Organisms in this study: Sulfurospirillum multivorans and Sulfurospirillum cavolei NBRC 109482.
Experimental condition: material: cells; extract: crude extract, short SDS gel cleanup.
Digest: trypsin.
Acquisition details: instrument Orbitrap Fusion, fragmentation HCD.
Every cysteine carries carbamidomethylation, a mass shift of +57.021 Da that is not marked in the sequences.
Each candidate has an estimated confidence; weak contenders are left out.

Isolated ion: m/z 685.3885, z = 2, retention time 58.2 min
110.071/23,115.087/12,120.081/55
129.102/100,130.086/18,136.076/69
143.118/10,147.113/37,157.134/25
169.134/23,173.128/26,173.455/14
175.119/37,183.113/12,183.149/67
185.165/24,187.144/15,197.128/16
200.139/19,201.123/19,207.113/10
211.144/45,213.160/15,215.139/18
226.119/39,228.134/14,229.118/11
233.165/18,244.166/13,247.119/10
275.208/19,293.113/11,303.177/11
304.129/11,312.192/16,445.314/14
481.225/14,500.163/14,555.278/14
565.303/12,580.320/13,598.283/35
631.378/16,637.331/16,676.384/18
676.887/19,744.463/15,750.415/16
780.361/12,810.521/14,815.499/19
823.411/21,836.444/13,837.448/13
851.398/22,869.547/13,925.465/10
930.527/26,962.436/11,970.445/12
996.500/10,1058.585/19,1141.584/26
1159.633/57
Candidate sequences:
1) PLTQDALADAVKK, near certain, 99%
Mods: none
Molecular formula: C60H104N16O20
Calculated mass: 1368.7613 Da
Error: +0.9 ppm
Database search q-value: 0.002
Protein match: L-asparagine amidohydrolase (ansA, A0AA86AQI4)
Order not shown by the fragments: P1-L2, A8-D9
Peak labels: y1 147.113; y2 275.208; y4 445.314; y6 631.378; y7 744.463; y8 815.499; y9 930.527; y10 1058.585; y11 1159.633; y11 2+ 580.320; b2 211.144; b3 312.192; b5 555.278; b9 925.465; b10 996.500; y1-H2O 129.102; y1-NH3 130.086; a2 183.149; precursor-H2O 2+ 676.384; precursor-H2O 2+ isotope 676.887